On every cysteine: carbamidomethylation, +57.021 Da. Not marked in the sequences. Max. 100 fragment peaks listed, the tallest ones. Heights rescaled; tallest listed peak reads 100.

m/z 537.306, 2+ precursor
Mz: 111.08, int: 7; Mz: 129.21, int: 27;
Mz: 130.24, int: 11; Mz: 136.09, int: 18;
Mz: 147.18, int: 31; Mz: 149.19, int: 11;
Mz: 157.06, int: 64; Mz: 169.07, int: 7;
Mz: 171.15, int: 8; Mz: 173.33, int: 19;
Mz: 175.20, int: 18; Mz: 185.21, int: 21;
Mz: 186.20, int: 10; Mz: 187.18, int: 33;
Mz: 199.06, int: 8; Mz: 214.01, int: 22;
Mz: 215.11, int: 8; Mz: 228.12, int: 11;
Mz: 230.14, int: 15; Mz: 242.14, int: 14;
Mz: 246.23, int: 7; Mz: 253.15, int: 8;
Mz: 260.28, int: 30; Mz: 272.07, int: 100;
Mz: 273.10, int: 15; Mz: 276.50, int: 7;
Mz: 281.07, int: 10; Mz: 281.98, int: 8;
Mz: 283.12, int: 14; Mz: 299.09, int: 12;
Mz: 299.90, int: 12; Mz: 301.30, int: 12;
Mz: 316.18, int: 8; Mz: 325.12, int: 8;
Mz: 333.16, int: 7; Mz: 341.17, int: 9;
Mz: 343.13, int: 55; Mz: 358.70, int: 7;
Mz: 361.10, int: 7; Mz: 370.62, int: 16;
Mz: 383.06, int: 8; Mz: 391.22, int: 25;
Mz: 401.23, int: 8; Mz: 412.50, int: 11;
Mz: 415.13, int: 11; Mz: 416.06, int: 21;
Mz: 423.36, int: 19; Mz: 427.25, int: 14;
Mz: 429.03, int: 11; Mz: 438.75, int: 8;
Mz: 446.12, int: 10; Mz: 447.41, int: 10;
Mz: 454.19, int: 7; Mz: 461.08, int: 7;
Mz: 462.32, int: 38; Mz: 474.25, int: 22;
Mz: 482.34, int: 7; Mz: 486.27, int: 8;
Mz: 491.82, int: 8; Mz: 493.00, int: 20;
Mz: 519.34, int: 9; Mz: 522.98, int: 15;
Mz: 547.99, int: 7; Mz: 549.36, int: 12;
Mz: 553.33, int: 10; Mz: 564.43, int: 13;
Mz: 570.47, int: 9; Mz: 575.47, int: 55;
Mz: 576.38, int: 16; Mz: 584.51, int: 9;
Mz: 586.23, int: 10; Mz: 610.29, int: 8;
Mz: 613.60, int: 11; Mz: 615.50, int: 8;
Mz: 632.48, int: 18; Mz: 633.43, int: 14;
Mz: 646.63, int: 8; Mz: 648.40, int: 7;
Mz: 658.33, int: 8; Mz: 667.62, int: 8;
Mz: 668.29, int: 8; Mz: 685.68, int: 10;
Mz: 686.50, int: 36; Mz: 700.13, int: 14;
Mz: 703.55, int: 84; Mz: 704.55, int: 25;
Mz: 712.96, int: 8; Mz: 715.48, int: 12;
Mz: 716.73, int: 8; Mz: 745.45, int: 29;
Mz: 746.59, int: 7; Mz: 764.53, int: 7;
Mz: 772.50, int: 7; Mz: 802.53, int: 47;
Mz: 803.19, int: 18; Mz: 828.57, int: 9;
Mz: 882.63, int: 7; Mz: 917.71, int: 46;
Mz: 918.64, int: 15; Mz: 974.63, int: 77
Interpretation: VGDVQIAMLK 0.99
Theoretical neutral mass: 1072.5951 Da
Cleavages seen: 9 of 9
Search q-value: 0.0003
Order taken from the database: none
Ion assignments: 147.18: y(1); 260.28: y(2); 391.22: y(3); 462.32: y(4); 575.47: y(5); 703.55: y(6); 802.53: y(7); 917.71: y(8); 974.63: y(9); 157.06: b(2); 272.07: b(3); 686.50: y(6)-NH3; 482.34: b(5)-NH3; 129.21: a(2) or y(1)-H2O; 576.38: y(5) isotope; 704.55: y(6) isotope; 918.64: y(8) isotope

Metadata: The sample comes from Methylorubrum extorquens PA1. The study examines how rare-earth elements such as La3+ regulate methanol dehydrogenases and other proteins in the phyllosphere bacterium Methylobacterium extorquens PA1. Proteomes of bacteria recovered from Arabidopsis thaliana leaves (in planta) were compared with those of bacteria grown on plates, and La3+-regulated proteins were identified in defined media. Sample details: strain: PA1; material: bacterial cells. The proteins underwent trypsin digestion. The fragmentation method was HCD, and the measurements were made on Orbitrap Fusion. Low-resolution MS/MS; allow 0.5 m/z on fragment masses.